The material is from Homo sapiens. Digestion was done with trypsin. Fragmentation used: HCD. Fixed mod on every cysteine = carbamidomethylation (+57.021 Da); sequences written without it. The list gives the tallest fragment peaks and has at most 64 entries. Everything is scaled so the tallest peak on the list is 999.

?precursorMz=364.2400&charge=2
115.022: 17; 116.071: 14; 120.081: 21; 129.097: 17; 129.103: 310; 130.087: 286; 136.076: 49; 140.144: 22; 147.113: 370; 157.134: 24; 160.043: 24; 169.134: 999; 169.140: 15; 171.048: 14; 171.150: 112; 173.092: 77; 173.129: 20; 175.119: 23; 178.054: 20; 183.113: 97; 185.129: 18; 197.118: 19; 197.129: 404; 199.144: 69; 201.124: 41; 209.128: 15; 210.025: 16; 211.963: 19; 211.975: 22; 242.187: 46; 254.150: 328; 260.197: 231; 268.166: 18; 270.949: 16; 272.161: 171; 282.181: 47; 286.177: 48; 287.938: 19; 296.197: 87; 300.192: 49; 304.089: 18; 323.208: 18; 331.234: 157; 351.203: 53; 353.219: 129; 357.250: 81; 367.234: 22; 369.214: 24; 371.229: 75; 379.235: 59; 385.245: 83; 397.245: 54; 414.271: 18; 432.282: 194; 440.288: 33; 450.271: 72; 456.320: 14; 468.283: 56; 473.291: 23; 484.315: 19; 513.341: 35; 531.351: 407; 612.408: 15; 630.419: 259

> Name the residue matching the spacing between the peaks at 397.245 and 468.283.
The gap amounts to 71.038; the matching residue is alanine (A) at residue mass 71.037.

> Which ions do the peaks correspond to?
a2 (169.134), y5 (531.351), b2 (197.129), y1 (147.113), int. VTA-H2O (254.150), y1-H2O (129.103), y1-NH3 (130.087), y6 (630.419), y2 (260.197), y4 (432.282), int. VTA (272.161), y3 (331.234), int. VV-CO (171.150), int. VT-H2O (183.113), b3 (296.197), int. VTAL (385.245), int. TA (173.092), int. VVTA (371.229), b5-H2O (450.271), int. VV (199.144), b4-H2O (379.235), b5 (468.283), b4 (397.245), int. VVT (300.192), int. TAL (286.177), int. VVT-H2O (282.181), y2-H2O (242.187), int. VT (201.124), y5-H2O (513.341), a5 (440.288), int. AL-CO (157.134), int. VT-CO (173.129), int. AL (185.129), y4-H2O (414.271), int. TAL-H2O (268.166), y6-H2O (612.408)

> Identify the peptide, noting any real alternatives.
PVVTALK, probability 0.99

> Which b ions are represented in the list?
b2, b3, b4 and b5.